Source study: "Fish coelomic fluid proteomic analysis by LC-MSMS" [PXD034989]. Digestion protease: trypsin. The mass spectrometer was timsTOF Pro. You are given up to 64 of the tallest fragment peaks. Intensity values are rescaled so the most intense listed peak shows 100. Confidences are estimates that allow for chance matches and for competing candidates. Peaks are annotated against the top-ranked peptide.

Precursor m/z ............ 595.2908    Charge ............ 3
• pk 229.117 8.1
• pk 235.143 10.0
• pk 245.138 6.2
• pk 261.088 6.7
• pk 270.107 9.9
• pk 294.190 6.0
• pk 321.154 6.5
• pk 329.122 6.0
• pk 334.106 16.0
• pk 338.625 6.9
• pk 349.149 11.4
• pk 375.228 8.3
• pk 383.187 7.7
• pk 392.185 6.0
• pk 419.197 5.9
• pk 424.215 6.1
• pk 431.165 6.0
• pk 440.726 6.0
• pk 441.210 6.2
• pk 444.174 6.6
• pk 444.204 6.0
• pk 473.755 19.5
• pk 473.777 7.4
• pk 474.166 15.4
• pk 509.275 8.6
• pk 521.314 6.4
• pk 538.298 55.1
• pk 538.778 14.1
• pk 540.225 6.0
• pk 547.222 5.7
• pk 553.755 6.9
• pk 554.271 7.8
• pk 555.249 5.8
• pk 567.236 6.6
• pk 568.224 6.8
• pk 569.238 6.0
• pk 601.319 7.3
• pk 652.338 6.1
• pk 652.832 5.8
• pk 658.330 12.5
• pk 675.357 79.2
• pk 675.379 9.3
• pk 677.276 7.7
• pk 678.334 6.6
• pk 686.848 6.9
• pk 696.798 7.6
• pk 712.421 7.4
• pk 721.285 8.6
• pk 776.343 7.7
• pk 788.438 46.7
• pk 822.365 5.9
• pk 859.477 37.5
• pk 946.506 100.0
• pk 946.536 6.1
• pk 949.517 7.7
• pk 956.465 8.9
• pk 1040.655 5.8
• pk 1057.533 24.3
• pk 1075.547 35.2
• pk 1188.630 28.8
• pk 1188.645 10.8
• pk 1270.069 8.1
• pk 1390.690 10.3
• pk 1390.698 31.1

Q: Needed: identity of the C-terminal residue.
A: Arginine (R).

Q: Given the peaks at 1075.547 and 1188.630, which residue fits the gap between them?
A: A residue mass of 113.084, that of leucine or isoleucine (L/I), matches the observed gap of 113.083.

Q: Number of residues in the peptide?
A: Peptide length = 15 residues.

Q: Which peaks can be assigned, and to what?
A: 375.228 y3 +SLR | 538.298 y4 +Y | 675.357 y5 +H | 788.438 y6 +L | 859.477 y7 +A | 946.506 y8 +S | 473.755 y8++ | 1075.547 y9 +E | 1188.630 y10 +L | 652.338 y11++ +D | 1390.698 y12 +S | 658.330 y5-NH3 | 1057.533 y9-H2O | 686.848 y12-H2O++ | 235.143 a2 | 229.117 int(DL) | 334.106 int(MSD)

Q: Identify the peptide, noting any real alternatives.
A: VYMSDLESALHYSLR
Estimated confidence: almost certain

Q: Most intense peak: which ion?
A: The peak at m/z 946.506 comes from y8, that is, the last 8 residues (SALHYSLR), charge 1+.

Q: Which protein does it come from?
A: Sulfhydryl oxidase (LOC113098058, A0A6P6PCL7, Carassius auratus), residues 308 to 322; it is shared, with other genes numbering 11.

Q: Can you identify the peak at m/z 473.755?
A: The peak at m/z 473.755 belongs to y8++, i.e. the last 8 residues (SALHYSLR), charge 2+.

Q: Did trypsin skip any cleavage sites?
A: None.